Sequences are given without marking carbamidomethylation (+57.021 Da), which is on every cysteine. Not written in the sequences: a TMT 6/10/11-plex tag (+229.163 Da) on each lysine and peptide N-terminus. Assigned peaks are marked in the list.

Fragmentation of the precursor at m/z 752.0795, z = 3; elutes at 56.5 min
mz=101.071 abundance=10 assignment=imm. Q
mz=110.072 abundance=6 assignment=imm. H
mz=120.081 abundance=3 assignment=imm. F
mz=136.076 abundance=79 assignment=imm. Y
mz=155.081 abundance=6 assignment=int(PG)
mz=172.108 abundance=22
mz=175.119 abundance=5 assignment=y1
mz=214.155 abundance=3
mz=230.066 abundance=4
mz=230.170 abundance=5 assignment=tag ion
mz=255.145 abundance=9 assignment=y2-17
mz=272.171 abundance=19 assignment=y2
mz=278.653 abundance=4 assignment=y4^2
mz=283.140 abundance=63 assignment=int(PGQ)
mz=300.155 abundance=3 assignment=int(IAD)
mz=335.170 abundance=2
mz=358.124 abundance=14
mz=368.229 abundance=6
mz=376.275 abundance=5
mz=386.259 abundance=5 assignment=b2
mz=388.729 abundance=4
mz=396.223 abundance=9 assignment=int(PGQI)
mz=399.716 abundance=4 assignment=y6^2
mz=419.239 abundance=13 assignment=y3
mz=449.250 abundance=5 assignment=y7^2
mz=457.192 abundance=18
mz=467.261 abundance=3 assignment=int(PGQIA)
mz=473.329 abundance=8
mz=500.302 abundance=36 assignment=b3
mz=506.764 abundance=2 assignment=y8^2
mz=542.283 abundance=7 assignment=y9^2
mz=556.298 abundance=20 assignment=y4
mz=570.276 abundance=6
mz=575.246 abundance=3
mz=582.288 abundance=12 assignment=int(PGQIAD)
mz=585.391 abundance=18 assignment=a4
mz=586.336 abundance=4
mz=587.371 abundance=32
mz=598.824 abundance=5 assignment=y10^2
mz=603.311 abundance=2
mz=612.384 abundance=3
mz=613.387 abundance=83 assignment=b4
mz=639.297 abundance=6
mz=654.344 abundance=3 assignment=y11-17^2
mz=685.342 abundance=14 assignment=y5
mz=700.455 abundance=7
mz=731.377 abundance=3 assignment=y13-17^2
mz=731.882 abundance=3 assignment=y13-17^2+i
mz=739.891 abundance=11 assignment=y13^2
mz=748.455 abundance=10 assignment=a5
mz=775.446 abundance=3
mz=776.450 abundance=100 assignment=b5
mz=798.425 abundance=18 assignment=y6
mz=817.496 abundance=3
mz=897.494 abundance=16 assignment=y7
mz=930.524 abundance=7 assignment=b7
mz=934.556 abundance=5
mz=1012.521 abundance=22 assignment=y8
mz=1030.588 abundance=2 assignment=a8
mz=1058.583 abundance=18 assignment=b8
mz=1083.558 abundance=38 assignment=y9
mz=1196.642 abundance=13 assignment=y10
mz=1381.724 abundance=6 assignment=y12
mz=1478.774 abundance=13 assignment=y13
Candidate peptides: {"GVNIYPGQIADVLEHFPR": 0.99}
Formula: C101[13C]4H161N26[15N]O28; Calculated monoisotopic mass: 2253.2109 Da; Cleavages seen: 16 of 17; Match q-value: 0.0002; From protein: Phenylacetate-coenzyme A ligase (DQK91_03350, A0A6P1ZJE3); Residues: 335-352; Taxon: Oceanidesulfovibrio marinus; Neutral mass: 2253.217 Da; Order not shown by the fragments: G1-V2

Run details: Organism of origin: Oceanidesulfovibrio marinus. The digesting enzyme was trypsin. The fragmentation method was HCD, and the measurements were made on Q Exactive Plus.